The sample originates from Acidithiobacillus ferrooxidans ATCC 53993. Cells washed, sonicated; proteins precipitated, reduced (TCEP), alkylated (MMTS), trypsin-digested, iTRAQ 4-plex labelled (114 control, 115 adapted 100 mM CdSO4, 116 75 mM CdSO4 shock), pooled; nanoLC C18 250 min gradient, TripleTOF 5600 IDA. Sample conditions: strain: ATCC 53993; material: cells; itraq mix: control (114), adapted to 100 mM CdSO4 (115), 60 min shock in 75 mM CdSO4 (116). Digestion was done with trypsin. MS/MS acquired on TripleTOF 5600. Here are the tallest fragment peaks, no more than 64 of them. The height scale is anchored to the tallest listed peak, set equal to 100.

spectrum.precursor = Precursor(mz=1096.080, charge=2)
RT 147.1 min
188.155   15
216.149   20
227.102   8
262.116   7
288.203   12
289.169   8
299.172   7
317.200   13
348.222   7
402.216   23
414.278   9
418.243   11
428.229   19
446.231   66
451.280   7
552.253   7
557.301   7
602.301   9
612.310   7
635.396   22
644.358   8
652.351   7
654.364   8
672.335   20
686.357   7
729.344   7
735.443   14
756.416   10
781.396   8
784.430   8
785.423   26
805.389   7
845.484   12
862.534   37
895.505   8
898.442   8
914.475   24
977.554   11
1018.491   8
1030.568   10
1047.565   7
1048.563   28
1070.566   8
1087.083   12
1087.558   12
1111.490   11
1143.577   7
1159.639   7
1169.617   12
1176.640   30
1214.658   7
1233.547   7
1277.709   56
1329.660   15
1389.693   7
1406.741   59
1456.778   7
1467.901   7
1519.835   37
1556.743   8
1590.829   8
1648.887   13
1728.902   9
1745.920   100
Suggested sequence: (itraq4)-ATEPELETQADQVLAYLR, probability 0.99
Modifications: an iTRAQ 4-plex tag on the N-terminus | Calculated mass: 2190.1290 Da | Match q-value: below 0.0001
Labelled peaks:
mz,ion
288.203,y2
451.280,y3
635.396,y5
862.534,y7
977.554,y8
1048.563,y9
1176.640,y10
1277.709,y11
1406.741,y12
1519.835,y13
1648.887,y14
1745.920,y15
216.149,b1
317.200,b2
446.231,b3
672.335,b5
785.423,b6
914.475,b7
1143.577,b9
1329.660,b11
1556.743,b13
845.484,y7-NH3
1030.568,y9-H2O
1159.639,y10-NH3
1389.693,y12-NH3
1728.902,y15-NH3
428.229,b3-H2O
188.155,a1
418.243,a3
1087.083,precursor-H2O++
1087.558,precursor-NH3++